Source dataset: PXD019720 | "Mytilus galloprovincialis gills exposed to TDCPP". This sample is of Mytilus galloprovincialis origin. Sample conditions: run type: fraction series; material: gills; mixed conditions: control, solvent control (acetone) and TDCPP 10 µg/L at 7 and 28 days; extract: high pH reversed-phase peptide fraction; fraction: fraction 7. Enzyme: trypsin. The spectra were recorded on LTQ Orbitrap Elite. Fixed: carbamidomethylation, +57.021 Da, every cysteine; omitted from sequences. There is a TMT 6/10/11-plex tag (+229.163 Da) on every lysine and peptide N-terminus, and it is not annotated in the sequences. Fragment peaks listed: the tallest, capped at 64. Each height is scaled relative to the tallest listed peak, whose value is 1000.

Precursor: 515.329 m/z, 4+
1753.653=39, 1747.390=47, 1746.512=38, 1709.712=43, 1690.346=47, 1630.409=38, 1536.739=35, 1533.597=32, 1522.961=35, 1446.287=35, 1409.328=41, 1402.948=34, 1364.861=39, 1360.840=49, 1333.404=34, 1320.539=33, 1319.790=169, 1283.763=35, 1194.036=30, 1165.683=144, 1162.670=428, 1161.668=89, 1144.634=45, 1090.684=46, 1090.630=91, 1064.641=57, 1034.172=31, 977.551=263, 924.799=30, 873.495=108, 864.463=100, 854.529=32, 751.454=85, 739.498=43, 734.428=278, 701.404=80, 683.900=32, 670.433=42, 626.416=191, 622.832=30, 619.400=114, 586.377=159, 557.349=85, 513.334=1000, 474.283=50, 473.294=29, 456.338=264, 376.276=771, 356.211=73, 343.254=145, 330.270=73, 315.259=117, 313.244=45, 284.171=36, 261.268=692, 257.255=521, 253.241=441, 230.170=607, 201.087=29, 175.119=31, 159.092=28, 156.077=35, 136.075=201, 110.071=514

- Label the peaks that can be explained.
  {"110.071": "H immonium", "136.075": "Y immonium", "230.170": "intact tag", "315.259": "a1", "343.254": "b1", "376.276": "y1", "456.338": "b2", "473.294": "DK internal", "513.334": "y2", "586.377": "DKL internal", "619.400": "b3", "626.416": "y3", "701.404": "DKLD internal", "734.428": "b4", "739.498": "y4", "854.529": "y5", "1319.790": "b7"}

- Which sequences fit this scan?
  {"ILYDKLDILHK": "99%"}

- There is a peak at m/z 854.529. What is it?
  The signal at m/z 854.529 is annotated y5: the last 5 residues (DILHK), charge 1+.

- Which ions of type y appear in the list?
  y1, y2, y3, y4 and y5.